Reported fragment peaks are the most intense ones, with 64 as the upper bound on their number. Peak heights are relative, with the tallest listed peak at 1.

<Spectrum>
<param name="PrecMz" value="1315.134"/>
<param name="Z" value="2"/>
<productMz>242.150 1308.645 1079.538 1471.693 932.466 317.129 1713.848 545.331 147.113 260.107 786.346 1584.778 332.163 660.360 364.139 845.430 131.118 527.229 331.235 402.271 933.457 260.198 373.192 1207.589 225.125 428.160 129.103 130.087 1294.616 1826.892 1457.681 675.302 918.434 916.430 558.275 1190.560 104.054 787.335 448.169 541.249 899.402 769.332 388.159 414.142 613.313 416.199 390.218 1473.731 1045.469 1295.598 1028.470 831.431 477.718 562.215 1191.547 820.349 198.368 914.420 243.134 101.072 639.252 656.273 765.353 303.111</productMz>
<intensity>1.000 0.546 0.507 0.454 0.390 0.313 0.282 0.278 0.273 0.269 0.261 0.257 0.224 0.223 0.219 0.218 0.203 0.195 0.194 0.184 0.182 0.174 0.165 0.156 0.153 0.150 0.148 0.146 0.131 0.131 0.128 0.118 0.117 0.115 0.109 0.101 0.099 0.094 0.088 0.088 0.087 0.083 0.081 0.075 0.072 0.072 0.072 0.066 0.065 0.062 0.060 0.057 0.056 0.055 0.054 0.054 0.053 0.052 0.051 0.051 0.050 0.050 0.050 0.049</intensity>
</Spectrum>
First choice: LQMQGMNLELYTQFSGQDE[Methyl]AALK - 90%
Chemical formula: C114H181N29O38S2; Monoisotopic mass: 2628.2564 Da; Backbone bonds with an ion: 18 of 22; From protein: Trigger factor (tig, P80698); Location: 324-346; Neutral mass: 2628.253 Da
Annotation:
* 147.11 = y(1)
* 260.20 = y(2)
* 331.24 = y(3)
* 402.27 = y(4)
* 545.33 = y(5)
* 660.36 = y(6)
* 845.43 = y(8)
* 932.47 = y(9)
* 1079.54 = y(10)
* 1207.59 = y(11)
* 1308.65 = y(12)
* 1471.69 = y(13)
* 1584.78 = y(14)
* 1713.85 = y(15)
* 1826.89 = y(16)
* 242.15 = b(2)
* 373.19 = b(3)
* 558.28 = b(5)
* 916.43 = b(8)
* 1045.47 = b(9)
* 129.10 = y(1)-H2O
* 130.09 = y(1)-NH3
* 1190.56 = y(11)-NH3
* 225.13 = b(2)-NH3
* 541.25 = b(5)-NH3
* 899.40 = b(8)-NH3
* 1028.47 = b(9)-NH3
* 243.13 = int. LE
* 260.11 = int. QM
* 303.11 = int. GMN
* 317.13 = int. MQG
* 416.20 = int. GMNL
* 448.17 = int. MQGM
* 101.07 = imm. Q
* 104.05 = imm. M

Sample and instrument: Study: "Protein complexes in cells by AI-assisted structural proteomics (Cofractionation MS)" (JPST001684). The sample originates from Bacillus subtilis subsp. subtilis str. 168. Sample conditions: strain: 168. The protease here was trypsin. Which instrument? Q Exactive.